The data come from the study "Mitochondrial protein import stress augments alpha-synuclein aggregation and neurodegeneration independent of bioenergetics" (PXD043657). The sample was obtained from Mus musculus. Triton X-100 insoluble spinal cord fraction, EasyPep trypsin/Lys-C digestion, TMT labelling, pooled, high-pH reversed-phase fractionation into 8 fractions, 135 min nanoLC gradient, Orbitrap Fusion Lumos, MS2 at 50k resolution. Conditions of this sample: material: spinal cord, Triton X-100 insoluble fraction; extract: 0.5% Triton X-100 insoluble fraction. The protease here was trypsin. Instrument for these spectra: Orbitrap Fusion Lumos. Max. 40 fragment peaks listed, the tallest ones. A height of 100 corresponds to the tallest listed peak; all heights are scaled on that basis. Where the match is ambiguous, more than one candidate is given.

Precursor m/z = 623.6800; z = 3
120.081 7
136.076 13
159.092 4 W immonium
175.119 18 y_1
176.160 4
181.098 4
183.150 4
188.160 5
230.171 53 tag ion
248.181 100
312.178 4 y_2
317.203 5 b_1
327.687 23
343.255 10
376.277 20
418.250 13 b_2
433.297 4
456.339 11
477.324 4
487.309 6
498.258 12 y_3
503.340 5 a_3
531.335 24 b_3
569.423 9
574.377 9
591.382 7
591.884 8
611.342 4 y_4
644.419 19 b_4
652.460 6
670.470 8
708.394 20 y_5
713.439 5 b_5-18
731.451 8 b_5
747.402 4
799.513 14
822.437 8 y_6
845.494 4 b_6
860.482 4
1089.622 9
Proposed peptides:
1. [TMT6plex]-STIISNTTNPIWHR [99%]
Modifications: a TMT 6/10/11-plex tag on the N-terminus
Monoisotopic mass: 1868.0107 Da
Precursor error: +4.0 ppm
Intensity explained: 41%
Cleavages seen: 12 of 13
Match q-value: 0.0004
Source protein: E3 ubiquitin-protein ligase HECW2 (Hecw2, Q6I6G8)
Position in protein: 233-246
Taxon: Mus musculus
Order taken from the database: none